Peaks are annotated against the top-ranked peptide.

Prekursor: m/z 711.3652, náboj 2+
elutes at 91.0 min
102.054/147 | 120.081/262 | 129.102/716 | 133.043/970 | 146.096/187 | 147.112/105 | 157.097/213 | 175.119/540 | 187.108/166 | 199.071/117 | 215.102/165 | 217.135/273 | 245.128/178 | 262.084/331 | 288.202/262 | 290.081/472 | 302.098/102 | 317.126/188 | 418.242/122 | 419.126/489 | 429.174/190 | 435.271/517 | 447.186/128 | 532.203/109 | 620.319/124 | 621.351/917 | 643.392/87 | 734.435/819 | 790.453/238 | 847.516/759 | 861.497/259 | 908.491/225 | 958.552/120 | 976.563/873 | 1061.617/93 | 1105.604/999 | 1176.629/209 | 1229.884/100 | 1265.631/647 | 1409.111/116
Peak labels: y1 (175.119), y2 (288.202), y3 (435.271), y4 (621.351), y5 (734.435), y6 (847.516), y7 (976.563), y8 (1105.604), y9 (1265.631), b2 (157.097), b3 (317.126), y3-NH3 (418.242), y7-H2O (958.552), a2 (129.102), int. C[Carbamidomethyl]E-CO (262.084), int. C[Carbamidomethyl]E (290.081), int. C[Carbamidomethyl]EE (419.126), int. C[Carbamidomethyl]EEL (532.203), imm E (102.054), imm F (120.081), imm C(cam) (133.043)
Peptide: GVC[Carbamidomethyl]EELLWFLR - 99%
Calculated monoisotopic mass: 1420.7173 Da | Mass error: -1.0 ppm | Share of listed intensity explained: 77% | Bonds covered: 9 of 10 | Measured neutral mass: 1420.716 Da | Stretches of unproven order: G1-V2

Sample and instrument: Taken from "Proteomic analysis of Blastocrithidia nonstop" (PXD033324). The sample: organism: Blastocrithidia nonstop; strain: p57; material: cells; extract: tryptic peptides (FASP). The protease used was trypsin. How were the spectra acquired? On LTQ Orbitrap Elite, using HCD.